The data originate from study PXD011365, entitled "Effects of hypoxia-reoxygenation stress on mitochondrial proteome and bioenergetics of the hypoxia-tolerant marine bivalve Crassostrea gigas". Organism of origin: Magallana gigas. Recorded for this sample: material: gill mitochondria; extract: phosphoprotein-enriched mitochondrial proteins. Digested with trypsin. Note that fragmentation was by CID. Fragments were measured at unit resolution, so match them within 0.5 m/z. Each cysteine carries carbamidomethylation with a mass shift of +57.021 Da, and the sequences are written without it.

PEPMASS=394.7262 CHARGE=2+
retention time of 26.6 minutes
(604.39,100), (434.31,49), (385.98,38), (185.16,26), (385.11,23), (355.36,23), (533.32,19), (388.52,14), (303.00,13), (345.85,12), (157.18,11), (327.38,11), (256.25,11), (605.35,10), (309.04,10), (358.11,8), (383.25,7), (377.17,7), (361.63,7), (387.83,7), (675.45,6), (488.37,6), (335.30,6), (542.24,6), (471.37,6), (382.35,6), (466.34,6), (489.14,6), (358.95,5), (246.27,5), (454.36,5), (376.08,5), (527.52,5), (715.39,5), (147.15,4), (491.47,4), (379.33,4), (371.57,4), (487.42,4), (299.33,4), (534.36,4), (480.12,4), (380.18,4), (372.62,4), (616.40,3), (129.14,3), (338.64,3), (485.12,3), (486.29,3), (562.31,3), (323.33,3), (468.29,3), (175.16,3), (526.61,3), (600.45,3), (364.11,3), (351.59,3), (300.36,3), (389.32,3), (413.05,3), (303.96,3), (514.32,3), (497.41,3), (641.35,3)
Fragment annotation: 175.16 (y1), 335.30 (y2), 434.31 (y3), 533.32 (y4), 604.39 (y5), 303.00 (y5²⁺), 675.45 (y6), 185.16 (b2), 256.25 (b3), 355.36 (b4), 454.36 (b5), 157.18 (a2 or y1-H2O), 385.98 (parent-H2O²⁺), 534.36 (y4 iso1), 605.35 (y5 iso1)
Peptide matches: {"LAAVVCR": "leaning", "IAAVVCR": "doubtful"}
The I/L forms fit the peaks equally well.
Precursor neutral mass: 787.438 Da